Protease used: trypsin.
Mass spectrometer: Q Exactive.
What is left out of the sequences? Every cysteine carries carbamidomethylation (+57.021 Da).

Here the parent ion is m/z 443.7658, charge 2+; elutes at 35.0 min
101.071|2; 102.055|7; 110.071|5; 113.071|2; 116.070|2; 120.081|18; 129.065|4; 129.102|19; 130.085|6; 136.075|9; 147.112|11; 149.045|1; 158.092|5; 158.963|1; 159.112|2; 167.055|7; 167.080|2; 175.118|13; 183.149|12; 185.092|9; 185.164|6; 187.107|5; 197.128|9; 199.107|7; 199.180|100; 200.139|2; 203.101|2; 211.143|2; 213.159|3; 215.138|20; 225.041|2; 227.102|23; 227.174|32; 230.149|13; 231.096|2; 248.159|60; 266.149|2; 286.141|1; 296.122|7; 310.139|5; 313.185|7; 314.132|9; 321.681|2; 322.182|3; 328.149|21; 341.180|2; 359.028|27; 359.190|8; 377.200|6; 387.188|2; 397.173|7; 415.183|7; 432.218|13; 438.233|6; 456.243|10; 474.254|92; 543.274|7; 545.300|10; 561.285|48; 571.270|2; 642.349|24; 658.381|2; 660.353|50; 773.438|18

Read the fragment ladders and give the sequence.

With a charge of 2+, the precursor at m/z 443.7658 amounts to 885.517 Da as a neutral molecule.

y series from the C-terminal end, starting value H2O + H+ (19.018):
y1 147.112: +128.094 = K
y2 248.159: +101.047 = T
y3 377.200: +129.041 = E
y4 474.254: +97.054 = P
y5 561.285: +87.031 = S
y6 660.353: +99.068 = V
y7 773.438: +113.085 = L/I
Final y -> MH+: 113.09 = L/I

Record: peptide LLVSPETK, matched; mass 885.517 Da, calculated. The mass differences alone cannot distinguish L from I.

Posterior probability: 99%
Fragment annotation: 102.055: imm. E, 129.102: y1-H2O, 130.085: y1-NH3, 147.112: y1, 159.112: int VS-CO, 167.080: int SP-H2O, 185.092: int SP, 185.164: int LV-CO, 187.107: int VS, 199.107: int PE-CO, 199.180: a2, 203.101: int ET-CO, 213.159: int LV, 227.102: int PE, 227.174: b2, 230.149: y2-H2O, 231.096: int ET, 248.159: y2, 296.122: int SPE-H2O, 310.139: int PET-H2O, 314.132: int SPE, 328.149: int PET, 359.190: y3-H2O, 377.200: y3, 415.183: int SPET, 456.243: y4-H2O, 474.254: y4, 543.274: y5-H2O, 561.285: y5, 642.349: y6-H2O, 660.353: y6, 773.438: y7